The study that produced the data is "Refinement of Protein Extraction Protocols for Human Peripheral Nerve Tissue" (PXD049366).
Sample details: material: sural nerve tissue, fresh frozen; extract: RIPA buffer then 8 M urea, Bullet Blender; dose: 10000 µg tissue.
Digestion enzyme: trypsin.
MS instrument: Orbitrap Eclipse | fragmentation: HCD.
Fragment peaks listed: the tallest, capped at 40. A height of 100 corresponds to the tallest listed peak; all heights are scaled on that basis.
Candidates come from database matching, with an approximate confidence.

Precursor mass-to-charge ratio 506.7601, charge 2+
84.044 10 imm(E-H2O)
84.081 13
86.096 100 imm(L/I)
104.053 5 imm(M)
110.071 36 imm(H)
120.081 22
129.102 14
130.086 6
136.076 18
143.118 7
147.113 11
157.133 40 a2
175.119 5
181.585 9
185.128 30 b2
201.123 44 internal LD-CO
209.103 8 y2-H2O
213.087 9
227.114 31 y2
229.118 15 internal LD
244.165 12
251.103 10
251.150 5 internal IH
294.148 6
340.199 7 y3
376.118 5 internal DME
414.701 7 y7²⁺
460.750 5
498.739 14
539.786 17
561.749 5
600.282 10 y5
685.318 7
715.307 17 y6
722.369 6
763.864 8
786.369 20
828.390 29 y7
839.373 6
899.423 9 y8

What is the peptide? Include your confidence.
- LALDMEIHA (prob. 0.99)

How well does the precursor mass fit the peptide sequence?
Against the calculated m/z of 506.7602, the error is -0.3 ppm.

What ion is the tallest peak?
The ion at m/z 86.096 is imm(L/I), corresponding to the immonium ion of leucine or isoleucine.